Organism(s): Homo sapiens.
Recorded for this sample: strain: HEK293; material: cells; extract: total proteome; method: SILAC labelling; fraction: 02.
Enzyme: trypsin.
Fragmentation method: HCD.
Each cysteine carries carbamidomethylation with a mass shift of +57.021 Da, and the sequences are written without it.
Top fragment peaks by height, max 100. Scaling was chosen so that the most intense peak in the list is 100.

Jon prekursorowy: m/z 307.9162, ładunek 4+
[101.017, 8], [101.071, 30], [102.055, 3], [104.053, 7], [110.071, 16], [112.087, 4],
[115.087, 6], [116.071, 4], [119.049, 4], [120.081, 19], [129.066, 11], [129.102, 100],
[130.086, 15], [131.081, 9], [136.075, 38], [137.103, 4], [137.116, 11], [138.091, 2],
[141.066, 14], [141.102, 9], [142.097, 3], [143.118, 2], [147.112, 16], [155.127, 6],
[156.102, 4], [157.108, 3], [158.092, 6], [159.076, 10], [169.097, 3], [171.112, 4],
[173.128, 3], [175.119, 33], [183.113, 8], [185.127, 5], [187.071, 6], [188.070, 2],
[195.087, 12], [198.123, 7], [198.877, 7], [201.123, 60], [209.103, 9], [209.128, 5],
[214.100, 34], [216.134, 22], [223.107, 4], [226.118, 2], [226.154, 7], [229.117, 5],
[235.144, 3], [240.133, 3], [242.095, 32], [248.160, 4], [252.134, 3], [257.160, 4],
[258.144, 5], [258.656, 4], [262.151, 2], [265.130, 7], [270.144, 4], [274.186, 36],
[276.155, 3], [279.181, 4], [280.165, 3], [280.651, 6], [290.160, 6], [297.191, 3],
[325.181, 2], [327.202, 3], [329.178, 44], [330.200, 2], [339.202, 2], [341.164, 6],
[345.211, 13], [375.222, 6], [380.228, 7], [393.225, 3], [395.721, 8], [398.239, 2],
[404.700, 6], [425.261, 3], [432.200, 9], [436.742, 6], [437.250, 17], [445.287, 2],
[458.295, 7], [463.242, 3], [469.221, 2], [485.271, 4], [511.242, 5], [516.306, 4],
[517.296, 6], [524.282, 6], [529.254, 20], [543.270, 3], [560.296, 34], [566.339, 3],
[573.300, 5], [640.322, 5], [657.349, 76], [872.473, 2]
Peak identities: y1 at 147.112, y3 at 463.242, y4 at 560.296, y4++ at 280.651, y5 at 657.349, y5++ at 329.178, y6++ at 393.225, y7 at 872.473, y7++ at 436.742, b2 at 129.066, y1-H2O at 129.102, y1-NH3 at 130.086, y4-NH3 at 543.270, y5-NH3 at 640.322, a2 at 101.071, PPCR internal at 511.242, immonium R-NH3 at 112.087
Likeliest peptide: GADLSKPPCRK, 99%
Share of listed intensity explained: 34%
Source protein: Arginyl-tRNA--protein transferase 1 (ATE1, O95260)
Protein positions: 197-207
Organism: Homo sapiens
Measured neutral mass: 1227.636 Da
Order not shown by the fragments: G1-A2, D3-L4, C9-R10